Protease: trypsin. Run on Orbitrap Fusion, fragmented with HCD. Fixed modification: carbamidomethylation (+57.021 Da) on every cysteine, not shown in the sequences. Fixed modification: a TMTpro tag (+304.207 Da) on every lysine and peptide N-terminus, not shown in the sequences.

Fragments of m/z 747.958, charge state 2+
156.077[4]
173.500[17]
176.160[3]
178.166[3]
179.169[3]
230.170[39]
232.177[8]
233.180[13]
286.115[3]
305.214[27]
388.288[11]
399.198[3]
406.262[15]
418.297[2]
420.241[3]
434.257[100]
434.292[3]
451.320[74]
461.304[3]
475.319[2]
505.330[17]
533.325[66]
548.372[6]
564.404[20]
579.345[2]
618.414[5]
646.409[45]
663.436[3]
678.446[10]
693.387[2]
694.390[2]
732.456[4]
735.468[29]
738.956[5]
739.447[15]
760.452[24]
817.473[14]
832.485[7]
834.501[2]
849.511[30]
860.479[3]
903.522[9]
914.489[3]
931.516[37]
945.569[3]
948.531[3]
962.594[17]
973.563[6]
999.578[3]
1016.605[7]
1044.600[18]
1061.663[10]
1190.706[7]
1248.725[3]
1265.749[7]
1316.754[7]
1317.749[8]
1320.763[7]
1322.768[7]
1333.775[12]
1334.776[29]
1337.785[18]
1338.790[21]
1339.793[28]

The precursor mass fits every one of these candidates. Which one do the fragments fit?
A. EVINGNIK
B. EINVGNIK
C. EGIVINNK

Option: A; peptide: EVINGNIK. b and y ions with a match: 14 for A, 10 for B and 4 for C.

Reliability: 0.99
Marked peaks: b1+ (434.26); y1+ (451.32); b2+ (533.33); b3+ (646.41); b6+ (931.52); y5+ (849.51); y4+ (735.47); intact tag (305.21); b4+ (760.45); y2+ (564.40); b7+ (1044.60); a2+ (505.33); y6+ (962.59); parent-NH3++ (739.45); a1+ (406.26); b5+ (817.47); y7+ (1061.66); y3+ (678.45); a6+ (903.52); y5-NH3+ (832.49); a7+ (1016.61); parent-H2O++ (738.96); a3+ (618.41); a4+ (732.46); b6-NH3+ (914.49); internal-INGN (399.20); internal-NGN (286.12); y6-NH3+ (945.57); y1-NH3+ (434.29)